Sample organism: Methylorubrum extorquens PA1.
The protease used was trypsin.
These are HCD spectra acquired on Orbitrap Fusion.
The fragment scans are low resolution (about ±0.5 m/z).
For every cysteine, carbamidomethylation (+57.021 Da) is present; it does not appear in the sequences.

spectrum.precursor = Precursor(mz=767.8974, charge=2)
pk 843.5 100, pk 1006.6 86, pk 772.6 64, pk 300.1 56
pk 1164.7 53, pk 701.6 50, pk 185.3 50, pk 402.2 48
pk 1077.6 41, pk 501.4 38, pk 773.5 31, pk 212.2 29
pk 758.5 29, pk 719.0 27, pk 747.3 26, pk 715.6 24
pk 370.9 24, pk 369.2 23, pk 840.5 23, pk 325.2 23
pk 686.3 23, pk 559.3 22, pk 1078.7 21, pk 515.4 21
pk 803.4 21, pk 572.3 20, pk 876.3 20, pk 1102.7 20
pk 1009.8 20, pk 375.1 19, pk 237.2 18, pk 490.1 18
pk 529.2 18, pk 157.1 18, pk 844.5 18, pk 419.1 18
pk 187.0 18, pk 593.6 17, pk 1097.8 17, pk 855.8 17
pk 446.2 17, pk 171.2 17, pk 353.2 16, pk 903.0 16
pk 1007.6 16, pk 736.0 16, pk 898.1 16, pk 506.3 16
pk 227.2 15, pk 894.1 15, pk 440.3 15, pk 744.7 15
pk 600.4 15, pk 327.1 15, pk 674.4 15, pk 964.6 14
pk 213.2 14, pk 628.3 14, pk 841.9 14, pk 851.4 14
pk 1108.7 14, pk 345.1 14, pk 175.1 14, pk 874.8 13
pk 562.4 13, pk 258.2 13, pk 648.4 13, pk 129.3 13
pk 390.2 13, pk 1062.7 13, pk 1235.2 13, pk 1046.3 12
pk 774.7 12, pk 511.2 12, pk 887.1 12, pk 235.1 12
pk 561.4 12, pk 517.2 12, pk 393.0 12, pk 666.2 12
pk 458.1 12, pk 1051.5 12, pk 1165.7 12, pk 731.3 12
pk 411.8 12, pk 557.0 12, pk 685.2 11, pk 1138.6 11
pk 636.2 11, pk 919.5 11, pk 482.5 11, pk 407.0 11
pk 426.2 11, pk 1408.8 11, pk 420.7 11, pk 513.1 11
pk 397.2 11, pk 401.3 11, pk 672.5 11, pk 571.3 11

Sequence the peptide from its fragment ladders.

The precursor's neutral mass is 1533.780 Da, given m/z 767.8974 and charge 2+.

y-ion series, C-terminus onward, starting at 19.018 (water plus a proton):
y1 175.1: +156.1 = R
y3 345.1: +170.0 = tentatively A + V, or G + L/I, order unknown
y4 402.2: +57.1 = G
y5 501.4: +99.2 = V
y6 572.3: +70.9 = A
y7 701.6: +129.3 = E
y8 772.6: +71.0 = A
y9 843.5: +70.9 = A
y10 1006.6: +163.1 = Y
y11 1077.6: +71.0 = A
y12 1164.7: +87.1 = S
Remainder from the last y ion to MH+: 370.1 = a gap of unknown composition

b series, N-terminal end first, starting from the mass of a proton (1.007):
b2 185.3: +184.3 = tentatively A + L/I, or P + S, order unknown
b3 300.1: +114.8 = D
b? 529.2: +229.1 = tentatively D + N, or K/Q + T, order unknown

b 300.1 plus y 1164.7 differs from the neutral mass plus two protons by 71.0 = A

Combined: <184.3>DASAYAAEAVG<170.0>R. These steps give only the mass of each gap.

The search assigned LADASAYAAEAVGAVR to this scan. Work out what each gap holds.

- LA: calculated 184.121, observed 184.3
- AV: calculated 170.106, observed 170.0
Whole peptide: calculated 1533.779 Da, measured 1533.780.

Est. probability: 99%
Ions assigned: a2 or y1-H2O (157.1); y1 (175.1); b2 (185.3); b3 (300.1); y3 (345.1); b4-H2O (353.2); y4 (402.2); b5-H2O (440.3); y5 (501.4); b6-H2O (511.2); b6 (529.2); y6 (572.3); b7-H2O (674.4); y7 (701.6); y8 (772.6); y8+i (773.5); y9 (843.5); y9+i (844.5); y10 (1006.6); y10+i (1007.6); y11 (1077.6); y11+i (1078.7); y12 (1164.7); y12+i (1165.7)